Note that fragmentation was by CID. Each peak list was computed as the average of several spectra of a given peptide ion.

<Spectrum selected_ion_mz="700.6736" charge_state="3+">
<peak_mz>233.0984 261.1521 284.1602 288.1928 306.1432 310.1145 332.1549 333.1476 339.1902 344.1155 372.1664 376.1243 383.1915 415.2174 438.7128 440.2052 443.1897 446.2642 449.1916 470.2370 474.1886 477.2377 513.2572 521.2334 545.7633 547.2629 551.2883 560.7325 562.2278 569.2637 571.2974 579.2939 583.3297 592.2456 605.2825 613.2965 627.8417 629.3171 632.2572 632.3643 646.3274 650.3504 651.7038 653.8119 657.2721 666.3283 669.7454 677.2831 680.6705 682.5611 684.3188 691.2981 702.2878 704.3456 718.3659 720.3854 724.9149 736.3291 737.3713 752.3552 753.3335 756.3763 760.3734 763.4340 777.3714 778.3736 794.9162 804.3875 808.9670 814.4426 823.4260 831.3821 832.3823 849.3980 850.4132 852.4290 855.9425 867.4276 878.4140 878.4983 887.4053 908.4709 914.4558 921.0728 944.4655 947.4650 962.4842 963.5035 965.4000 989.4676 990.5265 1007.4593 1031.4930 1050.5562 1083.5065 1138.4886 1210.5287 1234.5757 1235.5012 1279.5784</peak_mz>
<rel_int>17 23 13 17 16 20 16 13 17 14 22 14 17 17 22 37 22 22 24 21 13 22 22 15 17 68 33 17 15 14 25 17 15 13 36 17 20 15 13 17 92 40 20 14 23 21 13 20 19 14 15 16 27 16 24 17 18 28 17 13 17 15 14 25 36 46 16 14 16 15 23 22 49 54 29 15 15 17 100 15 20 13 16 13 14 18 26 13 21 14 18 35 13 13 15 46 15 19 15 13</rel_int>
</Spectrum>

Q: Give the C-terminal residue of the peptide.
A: Lysine, symbol K.

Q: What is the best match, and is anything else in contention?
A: LFENTLMLMETMVVDEGK
Confidence in the match: 99%

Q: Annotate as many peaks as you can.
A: y5 547.2629 | y6 +V 646.3274 | y7 +M 777.3714 | y8 +T 878.4140 | y9 +E 1007.4593 | y10 +M 1138.4886 | b2 +LF 261.1521 | b5 +ENT 605.2825 | b6 +L 718.3659 | b7 +M 849.3980 | b8 +L 962.4842 | y10-H2O++ 560.7325 | b7-H2O 831.3821 | b7-NH3 832.3823 | b8-H2O 944.4655 | internal-TMV 332.1549 | b7 isotope 850.4132 | b8 isotope 963.5035